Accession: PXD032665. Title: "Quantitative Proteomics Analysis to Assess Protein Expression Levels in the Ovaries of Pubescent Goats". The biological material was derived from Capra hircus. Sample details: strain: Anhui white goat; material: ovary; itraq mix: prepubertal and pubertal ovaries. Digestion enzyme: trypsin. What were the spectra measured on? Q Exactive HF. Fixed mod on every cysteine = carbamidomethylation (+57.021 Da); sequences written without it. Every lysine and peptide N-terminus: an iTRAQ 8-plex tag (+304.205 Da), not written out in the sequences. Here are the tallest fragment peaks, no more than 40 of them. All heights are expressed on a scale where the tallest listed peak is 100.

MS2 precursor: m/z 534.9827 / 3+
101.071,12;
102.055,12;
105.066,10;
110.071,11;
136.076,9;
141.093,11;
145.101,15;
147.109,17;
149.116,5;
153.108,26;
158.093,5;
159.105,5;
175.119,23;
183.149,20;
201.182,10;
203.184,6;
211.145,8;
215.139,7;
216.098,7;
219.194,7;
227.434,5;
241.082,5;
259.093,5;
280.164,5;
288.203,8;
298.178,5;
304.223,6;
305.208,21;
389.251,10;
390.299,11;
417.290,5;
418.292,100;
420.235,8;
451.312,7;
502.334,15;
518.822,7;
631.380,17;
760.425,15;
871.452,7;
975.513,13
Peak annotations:
- immonium Q, 101.071
- immonium E, 102.055
- y1-NH3, 158.093
- y1, 175.119
- int(PL-CO), 183.149
- int(PL), 211.145
- int(IT), 215.139
- int(SQ), 216.098
- int(EE-H2O), 241.082
- int(EE), 259.093
- int(PLS-H2O), 280.164
- y2, 288.203
- int(PLS), 298.178
- y3, 389.251
- a1, 390.299
- b1, 418.292
- y4, 502.334
- y5, 631.380
- y6, 760.425
- y7-NH3, 871.452
- y8, 975.513
First choice: IPLSQEEITLR
Confidence in the match: 99%
Other candidates: none close
Mods: only the fixed ones; Formula: C64[13C]7H123N18[15N]O22; Calculated mass: 1601.9295 Da; Precursor error: -2.0 ppm; Bonds covered: 8 of 10